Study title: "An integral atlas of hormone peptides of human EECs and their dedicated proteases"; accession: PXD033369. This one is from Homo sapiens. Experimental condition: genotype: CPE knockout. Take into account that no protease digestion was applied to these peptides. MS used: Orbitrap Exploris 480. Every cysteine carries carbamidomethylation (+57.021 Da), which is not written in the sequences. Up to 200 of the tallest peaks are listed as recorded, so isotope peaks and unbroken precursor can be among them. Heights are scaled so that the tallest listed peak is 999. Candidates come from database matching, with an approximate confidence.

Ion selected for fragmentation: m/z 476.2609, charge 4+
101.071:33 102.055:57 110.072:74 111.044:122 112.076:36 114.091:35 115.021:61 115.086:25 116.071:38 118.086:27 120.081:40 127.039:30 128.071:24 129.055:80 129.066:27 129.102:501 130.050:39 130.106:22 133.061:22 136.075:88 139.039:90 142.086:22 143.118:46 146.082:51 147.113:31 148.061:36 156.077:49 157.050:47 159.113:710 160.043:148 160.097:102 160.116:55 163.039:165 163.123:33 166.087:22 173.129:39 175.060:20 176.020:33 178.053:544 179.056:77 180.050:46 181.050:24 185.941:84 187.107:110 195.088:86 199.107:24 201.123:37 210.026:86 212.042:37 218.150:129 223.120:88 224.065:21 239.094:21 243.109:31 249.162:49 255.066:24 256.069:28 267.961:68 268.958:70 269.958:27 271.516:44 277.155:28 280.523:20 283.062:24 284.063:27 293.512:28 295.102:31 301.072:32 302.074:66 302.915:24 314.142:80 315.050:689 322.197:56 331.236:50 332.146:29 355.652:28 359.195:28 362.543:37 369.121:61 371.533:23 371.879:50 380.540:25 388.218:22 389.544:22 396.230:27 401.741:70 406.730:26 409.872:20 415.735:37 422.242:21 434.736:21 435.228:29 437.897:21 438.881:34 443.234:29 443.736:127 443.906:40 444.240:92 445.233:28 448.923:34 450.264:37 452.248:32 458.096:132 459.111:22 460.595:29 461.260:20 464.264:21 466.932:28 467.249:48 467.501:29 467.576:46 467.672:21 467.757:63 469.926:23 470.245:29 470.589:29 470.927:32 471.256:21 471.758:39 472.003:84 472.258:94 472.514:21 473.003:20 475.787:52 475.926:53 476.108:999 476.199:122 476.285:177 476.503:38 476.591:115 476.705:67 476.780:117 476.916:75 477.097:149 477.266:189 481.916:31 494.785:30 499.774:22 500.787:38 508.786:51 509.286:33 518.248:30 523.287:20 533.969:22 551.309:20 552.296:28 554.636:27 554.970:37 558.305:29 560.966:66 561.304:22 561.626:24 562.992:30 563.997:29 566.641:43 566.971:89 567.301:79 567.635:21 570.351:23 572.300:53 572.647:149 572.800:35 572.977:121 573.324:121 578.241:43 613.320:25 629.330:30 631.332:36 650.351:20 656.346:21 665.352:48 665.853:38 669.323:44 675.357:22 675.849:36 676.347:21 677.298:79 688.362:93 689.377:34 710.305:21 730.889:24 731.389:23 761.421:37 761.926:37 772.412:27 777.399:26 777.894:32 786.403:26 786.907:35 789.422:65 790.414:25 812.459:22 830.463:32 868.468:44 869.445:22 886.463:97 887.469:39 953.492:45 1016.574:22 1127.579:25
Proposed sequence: SVGHHLGKSIPTDNQIKA [99%]
Modified residues: none
Chemical formula: C82H136N26O26
Theoretical neutral mass: 1901.0119 Da
Mass error: +1.4 ppm
Intensity explained: 25%
Bonds covered: 12 of 17
From protein: NAD(P)H dehydrogenase [quinone] 1 (NQO1, P15559)
Protein's organism: Homo sapiens
Precursor neutral mass: 1901.014 Da
Residues whose order the peaks leave open: S1-V2, G3-H4, K8-S9, T12-D13, K17-A18
Peak labels:
| m/z | ion |
|---|---|
| 101.071 | immonium Q |
| 110.072 | immonium H |
| 159.113 | a2 |
| 160.116 | a2 M+1 |
| 187.107 | b2 |
| 201.123 | y2-NH3 |
| 218.150 | y2 |
| 331.236 | y3 |
| 332.146 | int(GHH) |
| 371.879 | b11+++ |
| 434.736 | y8-H2O++ |
| 435.228 | y8-NH3++ |
| 443.234 | b9-H2O++ |
| 443.736 | y8++ |
| 443.906 | b13+++ |
| 444.240 | y8++ M+1 |
| 445.233 | int(GHHL) |
| 452.248 | b9++ |
| 471.758 | precursor-H2O++++ |
| 472.003 | precursor-NH3++++ |
| 472.258 | precursor-NH3++++ M+1 |
| 481.916 | b14+++ |
| 499.774 | b10-H2O++ |
| 508.786 | b10++ |
| 509.286 | b10++ M+1 |
| 518.248 | b5 |
| 572.647 | y16+++ |
| 572.977 | y16+++ M+1 |
| 613.320 | b6-H2O |
| 631.332 | b6 |
| 656.346 | b13-H2O++ |
| 665.352 | b13++ |
| 665.853 | b13++ M+1 |
| 669.323 | int(PTDNQI) |
| 688.362 | b7 |
| 761.421 | y14++ |
| 761.926 | y14++ M+1 |
| 777.399 | b15-H2O++ |
| 777.894 | b15-NH3++ |
| 786.403 | b15++ |
| 786.907 | b15++ M+1 |
| 789.422 | y7 |
| 868.468 | y8-H2O |
| 869.445 | y8-NH3 |
| 886.463 | y8 |
| 887.469 | y8 M+1 |
| 1016.574 | b10 |